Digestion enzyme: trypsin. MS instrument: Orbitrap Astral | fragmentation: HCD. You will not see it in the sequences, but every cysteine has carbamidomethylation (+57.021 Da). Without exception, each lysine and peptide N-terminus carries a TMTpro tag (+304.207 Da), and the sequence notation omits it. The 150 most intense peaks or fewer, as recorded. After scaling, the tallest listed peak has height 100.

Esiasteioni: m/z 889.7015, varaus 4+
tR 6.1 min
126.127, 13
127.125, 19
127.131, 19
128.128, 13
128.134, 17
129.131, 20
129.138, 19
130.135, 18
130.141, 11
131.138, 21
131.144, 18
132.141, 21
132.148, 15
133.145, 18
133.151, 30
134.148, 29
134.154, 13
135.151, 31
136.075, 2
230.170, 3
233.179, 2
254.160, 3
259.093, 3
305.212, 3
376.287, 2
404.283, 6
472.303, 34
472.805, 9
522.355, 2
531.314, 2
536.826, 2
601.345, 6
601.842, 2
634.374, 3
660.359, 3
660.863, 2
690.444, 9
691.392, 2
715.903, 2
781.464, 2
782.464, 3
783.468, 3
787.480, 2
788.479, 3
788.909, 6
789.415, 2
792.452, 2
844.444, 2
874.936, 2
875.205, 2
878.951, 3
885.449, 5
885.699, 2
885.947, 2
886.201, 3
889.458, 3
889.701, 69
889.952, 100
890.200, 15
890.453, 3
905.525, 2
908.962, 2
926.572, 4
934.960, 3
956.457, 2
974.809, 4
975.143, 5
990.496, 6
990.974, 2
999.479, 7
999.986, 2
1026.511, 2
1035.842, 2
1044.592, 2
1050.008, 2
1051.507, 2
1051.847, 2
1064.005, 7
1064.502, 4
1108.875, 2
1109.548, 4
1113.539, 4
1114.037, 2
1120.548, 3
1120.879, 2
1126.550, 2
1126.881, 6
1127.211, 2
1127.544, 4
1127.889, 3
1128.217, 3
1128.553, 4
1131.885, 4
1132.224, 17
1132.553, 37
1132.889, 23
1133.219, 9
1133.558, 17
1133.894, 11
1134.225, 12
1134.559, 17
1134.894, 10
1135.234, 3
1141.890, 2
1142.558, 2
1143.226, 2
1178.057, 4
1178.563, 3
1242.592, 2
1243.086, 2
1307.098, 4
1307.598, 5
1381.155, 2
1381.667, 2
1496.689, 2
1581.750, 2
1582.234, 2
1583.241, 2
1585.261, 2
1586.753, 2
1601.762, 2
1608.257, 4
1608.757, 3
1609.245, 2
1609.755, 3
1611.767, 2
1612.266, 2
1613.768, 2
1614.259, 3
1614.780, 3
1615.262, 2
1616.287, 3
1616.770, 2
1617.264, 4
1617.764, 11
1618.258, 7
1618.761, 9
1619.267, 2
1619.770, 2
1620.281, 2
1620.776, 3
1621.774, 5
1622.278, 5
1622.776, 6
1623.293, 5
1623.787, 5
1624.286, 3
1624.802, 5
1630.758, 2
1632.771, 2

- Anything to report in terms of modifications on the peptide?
  No, there is none to report.

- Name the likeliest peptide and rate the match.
  * VTEGTIREEQEYEEEVEEEPRPAAK, probability 99%

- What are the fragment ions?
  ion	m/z
tag reporter	126.127
tag reporter	127.125
tag reporter	127.131
tag reporter	128.128
tag reporter	128.134
tag reporter	129.131
tag reporter	129.138
tag reporter	130.135
tag reporter	130.141
tag reporter	131.138
tag reporter	131.144
tag reporter	132.141
tag reporter	132.148
tag reporter	133.145
tag reporter	133.151
tag reporter	134.148
tag reporter	134.154
tag reporter	135.151
Imm-Y	136.075
PR internal	254.160
EE internal	259.093
tag ion	305.212
a1	376.287
b1	404.283
y6(2+)	472.303
y6(2+) M+1	472.805
y2	522.355
b7(2+)	531.314
y7(2+)	536.826
y8(2+)	601.345
y8(2+) M+1	601.842
b3	634.374
b9(2+)	660.359
b9(2+) M+1	660.863
y4	690.444
b4	691.392
b11(2+)	788.909
b11(2+) M+1	789.415
b5	792.452
y12(2+)	844.444
p-NH3(4+)	885.449
p-NH3(4+) M+1	885.699
p-NH3(4+) M+2	885.947
p-NH3(4+) M+3	886.201
p(4+)	889.701
p(4+) M+1	889.952
p(4+) M+2	890.200
p(4+) M+3	890.453
b6	905.525
y13(2+)	908.962
y6-NH3	926.572
b13(2+)	934.960
y22(3+)	974.809
y22(3+) M+1	975.143
y14(2+)	990.496
b14-NH3(2+)	990.974
b14(2+)	999.479
b14(2+) M+1	999.986
b24(3+)	1035.842
b7-NH3	1044.592
y24(3+)	1051.507
y24(3+) M+1	1051.847
b15(2+)	1064.005
b15(2+) M+1	1064.502
b16(2+)	1113.539
b16(2+) M+1	1114.037
b17(2+)	1178.057
b17(2+) M+1	1178.563
b18(2+)	1242.592
b18(2+) M+1	1243.086
b19(2+)	1307.098
b19(2+) M+1	1307.598

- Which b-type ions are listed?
  b1, b3, b4, b5, b6, b7, b9, b11, b13, b14, b15, b16, b17, b18, b19 and b24.

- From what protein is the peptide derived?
  Band 4.1-like protein 2 (EPB41L2, O43491), residues 762 to 786.

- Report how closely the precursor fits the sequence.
  The m/z should be 889.7041 in theory, so the error is -2.9 ppm.

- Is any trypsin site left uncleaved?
  1 left uncut: after R7.